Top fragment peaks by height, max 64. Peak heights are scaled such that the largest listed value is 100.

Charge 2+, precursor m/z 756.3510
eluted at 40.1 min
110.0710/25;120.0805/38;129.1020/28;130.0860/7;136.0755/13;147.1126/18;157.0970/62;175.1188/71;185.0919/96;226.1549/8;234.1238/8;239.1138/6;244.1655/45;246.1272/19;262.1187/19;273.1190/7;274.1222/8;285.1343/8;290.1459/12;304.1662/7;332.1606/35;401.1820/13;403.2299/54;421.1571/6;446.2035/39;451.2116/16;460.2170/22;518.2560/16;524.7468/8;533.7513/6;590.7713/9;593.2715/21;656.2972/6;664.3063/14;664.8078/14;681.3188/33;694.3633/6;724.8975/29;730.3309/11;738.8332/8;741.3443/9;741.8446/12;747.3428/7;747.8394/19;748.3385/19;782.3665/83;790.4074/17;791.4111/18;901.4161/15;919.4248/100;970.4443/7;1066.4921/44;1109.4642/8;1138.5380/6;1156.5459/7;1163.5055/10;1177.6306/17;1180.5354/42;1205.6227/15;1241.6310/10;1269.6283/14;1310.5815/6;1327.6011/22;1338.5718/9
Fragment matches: 175.1188 (y1+ +R); 290.1459 (y2+ +D); 403.2299 (y3+ +I); 518.2560 (y4+ +D); 681.3188 (y5+ +Y); 782.3665 (y6+ +T); 919.4248 (y7+ +H); 460.2170 (y7++); 1066.4921 (y8+ +F); 533.7513 (y8++); 1180.5354 (y9+ +N); 590.7713 (y9++); 1327.6011 (y10+ +F); 664.3063 (y10++); 185.0919 (b2+ +[+26.0157]-SA); 332.1606 (b3+ +F); 446.2035 (b4+ +N); 593.2715 (b5+ +F); 730.3309 (b6+ +H); 1109.4642 (b9+ +TYD); 273.1190 (y2-NH3+); 901.4161 (y7-H2O+); 451.2116 (y7-H2O++); 524.7468 (y8-H2O++); 1163.5055 (y9-NH3+); 1310.5815 (y10-NH3+); 157.0970 (a2+); 304.1662 (a3+); 747.3428 (prec-H2O++); 747.8394 (prec-NH3++); 234.1238 (FN-CO internal); 239.1138 (HT internal); 262.1187 (FN internal); 285.1343 (FH internal); 110.0710 (imm(H)); 120.0805 (imm(F)); 136.0755 (imm(Y)); 664.8078 (y10++ M+1); 748.3385 (prec-NH3++ M+1)
Candidate peptides:
  [+26.0157]-SAFNFHTYDIDR	probable, 90%
Monoisotopic mass: 1510.6841 Da
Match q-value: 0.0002
Precursor neutral mass: 1510.687 Da
Residues the ladder does not order: S1-A2

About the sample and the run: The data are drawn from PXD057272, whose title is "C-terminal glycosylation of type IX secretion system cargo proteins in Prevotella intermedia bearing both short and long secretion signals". The sample under study is from Prevotella intermedia ATCC 25611 = DSM 20706. Sample details: strain: ATCC 25611; medium: brain-heart infusion and tryptic soy broth with hemin, vitamin K and cysteine; time: 24 h growth. Digestion enzyme: trypsin. The peptides were measured on Orbitrap Fusion Lumos.